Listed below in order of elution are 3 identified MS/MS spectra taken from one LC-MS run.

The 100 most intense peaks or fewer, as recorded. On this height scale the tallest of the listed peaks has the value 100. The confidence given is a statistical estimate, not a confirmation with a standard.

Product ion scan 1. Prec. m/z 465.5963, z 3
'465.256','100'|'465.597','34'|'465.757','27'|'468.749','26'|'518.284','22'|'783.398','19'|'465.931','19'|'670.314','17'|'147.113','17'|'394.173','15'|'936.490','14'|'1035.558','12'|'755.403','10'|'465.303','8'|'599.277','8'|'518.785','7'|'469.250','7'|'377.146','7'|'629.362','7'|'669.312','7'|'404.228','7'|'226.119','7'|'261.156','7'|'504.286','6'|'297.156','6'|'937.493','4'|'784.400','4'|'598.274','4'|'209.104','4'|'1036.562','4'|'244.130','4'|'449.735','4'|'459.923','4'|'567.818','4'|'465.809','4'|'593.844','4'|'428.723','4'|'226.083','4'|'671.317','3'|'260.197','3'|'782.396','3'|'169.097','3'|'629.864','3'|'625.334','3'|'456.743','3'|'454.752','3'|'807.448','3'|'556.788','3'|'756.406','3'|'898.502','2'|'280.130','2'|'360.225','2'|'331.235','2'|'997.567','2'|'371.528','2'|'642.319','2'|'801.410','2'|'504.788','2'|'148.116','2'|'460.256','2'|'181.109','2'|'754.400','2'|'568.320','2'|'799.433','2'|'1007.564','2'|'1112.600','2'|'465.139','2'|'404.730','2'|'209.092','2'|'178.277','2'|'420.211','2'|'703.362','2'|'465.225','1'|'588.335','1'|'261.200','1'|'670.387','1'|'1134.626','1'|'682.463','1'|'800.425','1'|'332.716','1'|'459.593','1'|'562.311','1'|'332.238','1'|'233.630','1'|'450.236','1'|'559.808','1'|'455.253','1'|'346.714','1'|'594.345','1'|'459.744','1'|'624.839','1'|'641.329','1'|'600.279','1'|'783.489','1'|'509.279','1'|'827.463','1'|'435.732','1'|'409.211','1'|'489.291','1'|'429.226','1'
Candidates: {"HATRIIDEVVNK": "almost certain"}
Intensity explained: 42%
Protein's organism: Homo sapiens
Annotated peaks: y1 at 147.113, y1 13C at 148.116, a2 at 181.109, b2 at 209.104, b4^2 at 233.630, y2-NH3 at 244.130, y2 at 261.156, b6^2 at 346.714, y3 at 360.225, b7^2 at 404.228, b7^2 13C at 404.730, p-H2O^3 at 459.593, b8-H2O^2 at 459.744, p-NH3^3 at 459.923, p-NH3^3 13C at 460.256, p^3 at 465.597, p^3 13C at 465.931, b8^2 at 468.749, b8^2 13C at 469.250, b9-H2O^2 at 509.279, b9^2 at 518.284, b9^2 13C at 518.785, b5-NH3 at 562.311, b10^2 at 567.818, b10^2 13C at 568.320, y5 at 588.335, y10^2 at 593.844, y10^2 13C at 594.345, b11^2 at 624.839, y11^2 at 629.362, y11^2 13C at 629.864, y6 at 703.362, b7 at 807.448, b8 at 936.490, b8 13C at 937.493, a9 at 1007.564, b9 at 1035.558, b9 13C at 1036.562, b10 at 1134.626

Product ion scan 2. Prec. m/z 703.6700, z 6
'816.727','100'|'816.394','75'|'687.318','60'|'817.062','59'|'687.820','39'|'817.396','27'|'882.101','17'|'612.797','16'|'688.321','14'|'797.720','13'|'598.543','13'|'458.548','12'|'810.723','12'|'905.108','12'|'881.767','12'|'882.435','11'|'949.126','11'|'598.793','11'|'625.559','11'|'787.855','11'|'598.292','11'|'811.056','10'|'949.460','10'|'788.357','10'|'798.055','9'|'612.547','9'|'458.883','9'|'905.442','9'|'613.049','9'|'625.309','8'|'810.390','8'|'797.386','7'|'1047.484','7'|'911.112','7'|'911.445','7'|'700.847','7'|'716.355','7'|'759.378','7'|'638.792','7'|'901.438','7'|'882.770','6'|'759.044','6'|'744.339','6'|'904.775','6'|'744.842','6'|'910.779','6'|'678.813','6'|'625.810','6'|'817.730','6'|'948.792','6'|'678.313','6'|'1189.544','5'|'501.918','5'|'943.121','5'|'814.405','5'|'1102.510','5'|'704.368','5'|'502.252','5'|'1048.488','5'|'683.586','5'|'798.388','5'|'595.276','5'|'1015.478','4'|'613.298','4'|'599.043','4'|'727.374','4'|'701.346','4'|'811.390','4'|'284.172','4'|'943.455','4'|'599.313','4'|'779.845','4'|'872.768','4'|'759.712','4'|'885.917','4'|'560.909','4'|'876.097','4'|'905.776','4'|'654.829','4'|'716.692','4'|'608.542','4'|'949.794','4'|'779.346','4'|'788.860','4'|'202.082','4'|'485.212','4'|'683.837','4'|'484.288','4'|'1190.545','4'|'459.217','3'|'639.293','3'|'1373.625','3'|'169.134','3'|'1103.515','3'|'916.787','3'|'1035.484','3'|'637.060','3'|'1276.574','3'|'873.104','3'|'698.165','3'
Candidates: {"GALHTVSHEDIRDIRNSTGSQDGPVSNPSSSNSSQDSLHK": "almost certain"}
Intensity explained: 73%
Protein's organism: Homo sapiens
Annotated peaks: internal-NS at 202.082, y2 at 284.172, y13^3 at 458.548, y13^3 13C at 458.883, y13^3 13C2 at 459.217, y4 at 484.288, y11^2 at 595.276, y5 at 599.313, y12^2 at 638.792, y12^2 13C at 639.293, y13-H2O^2 at 678.313, y13-H2O^2 13C at 678.813, y13^2 at 687.318, y13^2 13C at 687.820, y13^2 13C2 at 688.321, b13^2 at 716.355, y6 at 727.374, y14^2 at 744.339, y14^2 13C at 744.842, b21^3 at 759.044, b21^3 13C at 759.378, b21^3 13C2 at 759.712, y15-NH3^2 at 779.346, y15-NH3^2 13C at 779.845, y15^2 at 787.855, y15^2 13C at 788.357, y15^2 13C2 at 788.860, b22^3 at 797.386, b22^3 13C at 797.720, b22^3 13C2 at 798.055, b22^3 13C3 at 798.388, y7 at 814.405, b23^3 at 816.394, b23^3 13C at 816.727, b23^3 13C2 at 817.062, b23^3 13C3 at 817.396, b25^3 at 881.767, b25^3 13C at 882.101, b25^3 13C2 at 882.435, b25^3 13C3 at 882.770, y17^2 at 885.917, y8 at 901.438, b26^3 at 910.779, b26^3 13C at 911.112, b26^3 13C2 at 911.445, b27^3 at 948.792, b27^3 13C at 949.126, b27^3 13C2 at 949.460, b27^3 13C3 at 949.794, y9 at 1015.478, b10 at 1047.484, b10 13C at 1048.488, y10 at 1102.510, y10 13C at 1103.515, y11 at 1189.544, y11 13C at 1190.545, y12 at 1276.574, y13 at 1373.625

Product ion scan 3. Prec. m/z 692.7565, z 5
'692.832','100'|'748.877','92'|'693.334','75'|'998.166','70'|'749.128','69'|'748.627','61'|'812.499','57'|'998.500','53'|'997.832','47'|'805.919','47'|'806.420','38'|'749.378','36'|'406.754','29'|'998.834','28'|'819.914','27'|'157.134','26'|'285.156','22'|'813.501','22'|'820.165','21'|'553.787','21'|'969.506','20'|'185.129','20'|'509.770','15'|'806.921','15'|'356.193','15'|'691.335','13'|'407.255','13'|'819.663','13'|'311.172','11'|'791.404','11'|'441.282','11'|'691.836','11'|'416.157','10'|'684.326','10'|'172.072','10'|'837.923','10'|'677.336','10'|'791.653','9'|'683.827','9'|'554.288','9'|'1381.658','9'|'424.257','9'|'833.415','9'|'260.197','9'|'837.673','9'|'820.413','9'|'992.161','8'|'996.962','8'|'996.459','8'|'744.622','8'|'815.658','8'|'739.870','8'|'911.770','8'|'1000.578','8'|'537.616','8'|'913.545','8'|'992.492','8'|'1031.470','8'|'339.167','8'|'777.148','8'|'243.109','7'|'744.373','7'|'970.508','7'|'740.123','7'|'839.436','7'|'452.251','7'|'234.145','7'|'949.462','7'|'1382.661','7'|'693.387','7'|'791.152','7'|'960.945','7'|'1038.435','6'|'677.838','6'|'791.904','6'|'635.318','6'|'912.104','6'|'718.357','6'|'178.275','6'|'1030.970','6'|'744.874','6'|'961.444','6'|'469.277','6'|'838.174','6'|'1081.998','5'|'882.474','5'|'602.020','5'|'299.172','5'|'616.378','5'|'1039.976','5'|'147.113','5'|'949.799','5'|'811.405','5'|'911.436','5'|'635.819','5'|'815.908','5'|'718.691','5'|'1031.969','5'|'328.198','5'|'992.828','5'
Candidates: {"LANGLPLGRAAGTDSFNGHPPQGC[+57.0215]ASTPVARELK": "highly likely"}
Intensity explained: 49%
Protein's organism: Homo sapiens
Annotated peaks: y1 at 147.113, a2 at 157.134, internal-NG at 172.072, b2 at 185.129, internal-ANG at 243.109, y2 at 260.197, internal-NGL at 285.156, b3 at 299.172, a4 at 328.198, b4-NH3 at 339.167, b4 at 356.193, y7^2 at 406.754, y7^2 13C at 407.255, a5 at 441.282, b5-NH3 at 452.251, b5 at 469.277, y15^3 at 537.616, y5 at 616.378, y20^3 at 718.357, y20^3 13C at 718.691, y14-NH3^2 at 748.877, y14-NH3^2 13C at 749.378, y15^2 at 805.919, y15^2 13C at 806.420, y15^2 13C2 at 806.921, y7 at 812.499, y7 13C at 813.501, b17-NH3^2 at 819.914, b17-NH3^2 13C at 820.413, y8 at 913.545, y29^3 at 997.832, y29^3 13C at 998.166, y29^3 13C2 at 998.500, y29^3 13C3 at 998.834, y9 at 1000.578

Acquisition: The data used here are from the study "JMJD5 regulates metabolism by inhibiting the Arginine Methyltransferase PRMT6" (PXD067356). Species listed for the study: Homo sapiens and Mus musculus. The study asks how the dioxygenase JMJD5 acts on its targets and identifies arginine hydroxylation of ISY1, which then inhibits PRMT6. These runs analyse ISY1 in the presence of wild-type or catalytically dead JMJD5, in triplicate, presumably to detect the JMJD5-dependent hydroxylation. Sample details: genotype: JMJD5 catalytically dead mutant. The protease used was trypsin. The instrument in this experiment was Orbitrap Fusion Lumos; ions were fragmented by HCD.